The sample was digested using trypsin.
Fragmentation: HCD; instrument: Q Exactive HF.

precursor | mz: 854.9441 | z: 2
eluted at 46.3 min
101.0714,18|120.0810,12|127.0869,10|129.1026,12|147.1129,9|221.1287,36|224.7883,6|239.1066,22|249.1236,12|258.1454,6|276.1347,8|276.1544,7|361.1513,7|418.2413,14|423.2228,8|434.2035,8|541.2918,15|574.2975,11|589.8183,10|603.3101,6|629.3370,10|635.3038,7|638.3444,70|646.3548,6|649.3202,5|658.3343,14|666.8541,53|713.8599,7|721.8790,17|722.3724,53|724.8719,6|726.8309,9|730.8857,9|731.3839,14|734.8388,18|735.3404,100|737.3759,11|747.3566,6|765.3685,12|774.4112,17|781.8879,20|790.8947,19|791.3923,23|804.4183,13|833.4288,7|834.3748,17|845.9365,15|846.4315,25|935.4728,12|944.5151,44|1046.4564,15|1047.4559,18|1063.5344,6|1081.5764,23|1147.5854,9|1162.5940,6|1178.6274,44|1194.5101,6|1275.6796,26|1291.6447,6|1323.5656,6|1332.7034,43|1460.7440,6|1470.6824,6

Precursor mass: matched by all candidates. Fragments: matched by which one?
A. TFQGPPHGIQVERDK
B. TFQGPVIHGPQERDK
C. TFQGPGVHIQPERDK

(A)

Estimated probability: 0.99
What each peak is:
147.1129  y1+
418.2413  y3+
646.3548  y5+
774.4112  y6+
944.5151  y8+
1081.5764  y9+
541.2918  y9++
1178.6274  y10+
589.8183  y10++
1275.6796  y11+
638.3444  y11++
1332.7034  y12+
666.8541  y12++
730.8857  y13++
804.4183  y14++
249.1236  b2+
434.2035  b4+
765.3685  b7+
935.4728  b9+
1063.5344  b10+
1162.5940  b11+
1291.6447  b12+
781.8879  b14++
129.1026  y1-H2O+
721.8790  y13-H2O++
722.3724  y13-NH3++
747.3566  b7-H2O+
221.1287  a2+
737.3759  a7+
845.9365  precursor-H2O++
846.4315  precursor-NH3++
276.1347  int. FQ
101.0714  Imm-Q
120.0810  Imm-F
731.3839  y13++ 13C